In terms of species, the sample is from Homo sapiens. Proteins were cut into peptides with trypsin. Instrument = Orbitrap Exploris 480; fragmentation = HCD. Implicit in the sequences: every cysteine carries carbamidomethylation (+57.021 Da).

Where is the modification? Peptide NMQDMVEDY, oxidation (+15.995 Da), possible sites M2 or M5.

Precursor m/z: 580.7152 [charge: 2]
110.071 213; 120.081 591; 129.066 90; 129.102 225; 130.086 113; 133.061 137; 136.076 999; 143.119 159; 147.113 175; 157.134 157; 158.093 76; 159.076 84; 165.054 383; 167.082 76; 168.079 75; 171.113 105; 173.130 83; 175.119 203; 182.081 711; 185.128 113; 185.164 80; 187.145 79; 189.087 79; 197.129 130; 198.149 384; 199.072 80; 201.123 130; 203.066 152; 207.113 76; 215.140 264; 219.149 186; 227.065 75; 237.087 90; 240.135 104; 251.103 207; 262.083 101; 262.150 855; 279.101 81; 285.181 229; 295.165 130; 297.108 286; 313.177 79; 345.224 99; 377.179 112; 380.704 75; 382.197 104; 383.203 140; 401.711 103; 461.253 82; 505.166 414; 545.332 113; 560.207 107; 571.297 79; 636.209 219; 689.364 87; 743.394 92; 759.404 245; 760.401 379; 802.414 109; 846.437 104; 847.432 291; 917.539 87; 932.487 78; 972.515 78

The site of modification is M2; the peptide is NM(+15.99)QDMVEDY. b2 at 262.083 and b4 at 505.166 can be matched with the modification on M2, but not with it on M5.

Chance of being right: 98%
Peak labels:
136.076	imm(Y)
182.081	y1
505.166	b4
297.108	y2
636.209	b5
262.083	b2
279.101	y2-H2O